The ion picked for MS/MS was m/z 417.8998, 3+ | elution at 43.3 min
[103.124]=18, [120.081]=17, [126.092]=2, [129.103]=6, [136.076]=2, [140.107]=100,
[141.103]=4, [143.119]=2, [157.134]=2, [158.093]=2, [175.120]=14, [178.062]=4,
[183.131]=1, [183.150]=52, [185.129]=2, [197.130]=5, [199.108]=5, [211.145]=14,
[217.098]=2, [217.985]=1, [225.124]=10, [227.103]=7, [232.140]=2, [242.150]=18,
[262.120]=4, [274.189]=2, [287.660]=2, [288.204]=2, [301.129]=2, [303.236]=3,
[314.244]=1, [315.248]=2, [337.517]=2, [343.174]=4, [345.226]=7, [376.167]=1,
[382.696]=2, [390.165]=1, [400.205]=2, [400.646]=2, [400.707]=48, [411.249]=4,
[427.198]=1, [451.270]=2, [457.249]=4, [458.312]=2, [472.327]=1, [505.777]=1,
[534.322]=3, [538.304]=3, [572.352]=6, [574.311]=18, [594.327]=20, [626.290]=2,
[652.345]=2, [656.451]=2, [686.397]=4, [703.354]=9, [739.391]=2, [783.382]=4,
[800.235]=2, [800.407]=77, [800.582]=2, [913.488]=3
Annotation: y1 +R (175.120); y2 +V (274.189); y3 +H (411.249); y4 +Y (574.311); y4²⁺ (287.660); y5 +E (703.354); y6 +P (800.407); y6²⁺ (400.707); y7 +L (913.488); y7²⁺ (457.249); y8²⁺ +P (505.777); y8³⁺ (337.517); b2 +GK[+56.0262] (242.150); y1-NH3 (158.093); y5-H2O²⁺ (343.174); y6-NH3 (783.382); b2-NH3 (225.124); PL-CO internal (183.150); PE-CO internal (199.108); PL internal (211.145); PE internal (227.103); YH internal (301.129); PEY internal (390.165); immonium Y (136.076)
Peptide call: GK[+56.0262]PLPEYHVR (confidence 0.90)
Chemical formula: C58H90N16O15; Precursor mass error: +0.3 ppm; Intensity explained: 55%; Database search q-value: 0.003; Protein match: DNA-dependent protein kinase catalytic subunit (PRKDC, P78527); Protein positions: 3709-3718; Protein's organism: Homo sapiens

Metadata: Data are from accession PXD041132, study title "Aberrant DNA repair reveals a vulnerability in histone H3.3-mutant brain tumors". In terms of species, the sample is from Homo sapiens. Enzyme used for proteolysis: trypsin. Precursors were fragmented using HCD; instrument: Q Exactive HF.